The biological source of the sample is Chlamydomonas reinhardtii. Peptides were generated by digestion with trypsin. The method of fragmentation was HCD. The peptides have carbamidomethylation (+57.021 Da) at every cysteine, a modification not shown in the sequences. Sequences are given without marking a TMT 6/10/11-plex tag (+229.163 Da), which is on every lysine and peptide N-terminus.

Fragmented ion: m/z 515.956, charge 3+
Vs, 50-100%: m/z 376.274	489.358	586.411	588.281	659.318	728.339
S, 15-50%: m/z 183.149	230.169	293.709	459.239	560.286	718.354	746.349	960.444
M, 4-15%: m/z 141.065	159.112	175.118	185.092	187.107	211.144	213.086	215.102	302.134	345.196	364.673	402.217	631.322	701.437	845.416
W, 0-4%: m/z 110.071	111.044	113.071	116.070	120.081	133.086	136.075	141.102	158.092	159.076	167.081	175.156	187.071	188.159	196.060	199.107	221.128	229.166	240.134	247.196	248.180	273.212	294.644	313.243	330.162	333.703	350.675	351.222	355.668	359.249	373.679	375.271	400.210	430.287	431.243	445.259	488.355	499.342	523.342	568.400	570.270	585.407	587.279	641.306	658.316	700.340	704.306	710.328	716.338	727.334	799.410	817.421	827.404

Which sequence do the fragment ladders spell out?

A precursor at m/z 515.956 with charge 3+ means a neutral mass of 1544.846 Da.

In the y series, reading runs from the C-terminus and begins at water plus a proton (19.018):
y1 376.274: +357.256 = K(+229.16)
y2 489.358: +113.084 = L/I
y3 586.411: +97.053 = P
y4 701.437: +115.026 = D
Whole peptide (MH+) minus the last y ion: 844.42 = a stretch that the mass alone does not identify

b series (read from the N-terminus; start 1.007, a proton):
b1 345.196: +344.189 = D with the terminal +229.16
b2 402.217: +57.021 = G
b3 459.239: +57.022 = G
b4 588.281: +129.042 = E
b5 659.318: +71.037 = A
b6 746.349: +87.031 = S
b7 845.416: +99.067 = V
b8 960.444: +115.028 = D
End of the b ladder to MH+ - H2O: 567.40 = a stretch that the mass alone does not identify

The sequence assigned to this spectrum is DGGEASVDPLK, and its computed mass is 1544.845 Da. These steps cannot tell L from I.

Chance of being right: 99%
Ions assigned:
- 376.274: y1
- 489.358: y2
- 586.411: y3
- 293.709: y3(2+)
- 701.437: y4
- 351.222: y4(2+)
- 345.196: b1
- 402.217: b2
- 459.239: b3
- 588.281: b4
- 659.318: b5
- 746.349: b6
- 845.416: b7
- 960.444: b8
- 359.249: y1-NH3
- 568.400: y3-H2O
- 570.270: b4-H2O
- 641.306: b5-H2O
- 728.339: b6-H2O
- 827.404: b7-H2O
- 431.243: a3
- 560.286: a4
- 631.322: a5
- 718.354: a6
- 817.421: a7
- 141.065: int(AS-H2O)
- 159.076: int(AS)
- 159.112: int(SV-CO)
- 183.149: int(PL-CO)
- 185.092: int(DP-CO)
- 187.071: int(GE)
- 187.107: int(SV)
- 211.144: int(PL)
- 213.086: int(DP)
- 215.102: int(VD)
- 302.134: int(SVD)
- 230.169: whole tag